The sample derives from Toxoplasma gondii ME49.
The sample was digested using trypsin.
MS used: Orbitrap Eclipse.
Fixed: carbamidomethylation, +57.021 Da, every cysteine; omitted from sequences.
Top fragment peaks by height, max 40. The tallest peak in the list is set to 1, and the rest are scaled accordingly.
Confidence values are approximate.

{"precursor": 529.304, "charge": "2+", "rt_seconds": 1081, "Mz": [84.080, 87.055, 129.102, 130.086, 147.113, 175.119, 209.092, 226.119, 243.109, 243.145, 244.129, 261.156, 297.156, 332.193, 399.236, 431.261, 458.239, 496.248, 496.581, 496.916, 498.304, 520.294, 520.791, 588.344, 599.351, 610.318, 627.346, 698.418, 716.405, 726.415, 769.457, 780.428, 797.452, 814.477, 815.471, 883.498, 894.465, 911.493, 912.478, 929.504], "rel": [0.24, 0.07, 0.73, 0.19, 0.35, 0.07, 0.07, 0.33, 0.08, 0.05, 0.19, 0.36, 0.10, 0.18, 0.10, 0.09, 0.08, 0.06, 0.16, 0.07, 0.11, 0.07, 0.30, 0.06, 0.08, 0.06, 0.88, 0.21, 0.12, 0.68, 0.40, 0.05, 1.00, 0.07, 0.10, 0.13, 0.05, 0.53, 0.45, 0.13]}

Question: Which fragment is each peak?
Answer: 147.113 y1 +K, 261.156 y2 +N, 332.193 y3 +A, 431.261 y4 +V, 399.236 b3 +RLE, 498.304 b4 +V, 627.346 b5 +E, 726.415 b6 +V, 797.452 b7 +A, 911.493 b8 +N, 129.102 y1-H2O, 130.086 y1-NH3, 243.145 y2-H2O, 244.129 y2-NH3, 610.318 b5-NH3, 780.428 b7-NH3, 894.465 b8-NH3, 599.351 a5, 698.418 a6, 769.457 a7, 883.498 a8, 520.294 precursor-H2O²⁺, 520.791 precursor-NH3²⁺, 84.080 K-NH3 immonium, 87.055 N immonium

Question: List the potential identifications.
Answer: RLEVEVANK, 0.99

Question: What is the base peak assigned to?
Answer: m/z 797.452, ion b7, the first 7 residues (RLEVEVA), charge 1+.

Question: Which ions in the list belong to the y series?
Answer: y1, y2, y3 and y4.